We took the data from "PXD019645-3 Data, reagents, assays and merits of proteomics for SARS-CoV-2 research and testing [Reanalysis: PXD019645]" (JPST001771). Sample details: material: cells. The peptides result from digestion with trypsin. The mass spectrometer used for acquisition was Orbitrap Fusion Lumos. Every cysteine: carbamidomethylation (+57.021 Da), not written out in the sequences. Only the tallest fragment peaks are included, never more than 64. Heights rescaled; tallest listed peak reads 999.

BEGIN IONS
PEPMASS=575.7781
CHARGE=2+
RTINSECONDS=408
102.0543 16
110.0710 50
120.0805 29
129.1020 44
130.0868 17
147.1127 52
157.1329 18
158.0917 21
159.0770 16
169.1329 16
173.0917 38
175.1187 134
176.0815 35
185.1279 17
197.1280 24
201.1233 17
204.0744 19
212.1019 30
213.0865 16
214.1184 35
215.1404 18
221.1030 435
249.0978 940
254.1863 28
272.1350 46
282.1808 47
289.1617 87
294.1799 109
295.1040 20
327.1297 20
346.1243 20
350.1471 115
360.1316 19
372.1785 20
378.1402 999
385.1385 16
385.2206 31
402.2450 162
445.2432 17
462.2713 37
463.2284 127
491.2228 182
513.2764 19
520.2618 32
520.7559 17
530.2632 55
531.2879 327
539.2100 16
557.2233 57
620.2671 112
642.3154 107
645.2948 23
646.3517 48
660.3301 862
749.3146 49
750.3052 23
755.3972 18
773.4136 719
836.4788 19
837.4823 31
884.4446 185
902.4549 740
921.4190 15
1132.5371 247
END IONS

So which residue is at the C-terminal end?
Residue: arginine (R).

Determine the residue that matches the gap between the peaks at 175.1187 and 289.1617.
The gap is 114.0430, which matches asparagine (N), residue mass 114.0429.

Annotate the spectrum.
102.05 -> imm E, 110.07 -> imm H, 158.09 -> y1-NH3, 175.12 -> y1, 221.10 -> a2, 249.10 -> b2, 272.14 -> y2-NH3, 289.16 -> y2, 350.15 -> a3, 360.13 -> b3-H2O, 372.18 -> int(EIE), 378.14 -> b3, 385.22 -> y3-NH3, 402.25 -> y3, 463.23 -> a4, 491.22 -> b4, 513.28 -> y4-H2O, 520.26 -> y8 2+, 531.29 -> y4, 620.27 -> b5, 642.32 -> y5-H2O, 660.33 -> y5, 749.31 -> b6, 755.40 -> y6-H2O, 773.41 -> y6, 884.44 -> y7-H2O, 902.45 -> y7

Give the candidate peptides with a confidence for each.
* [Gln->pyro-Glu]-QHEIEELNR (99%)

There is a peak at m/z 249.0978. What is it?
m/z 249.0978 is identified as b2, representing the first 2 residues (QH), charge 1+.

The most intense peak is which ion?
The annotation at m/z 378.1402 is b3, which stands for the first 3 residues (QHE), charge 1+.

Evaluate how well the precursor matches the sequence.
Error in ppm: +0.2 (calculated m/z 575.7780).

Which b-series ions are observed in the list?
b2, b3, b4, b5 and b6.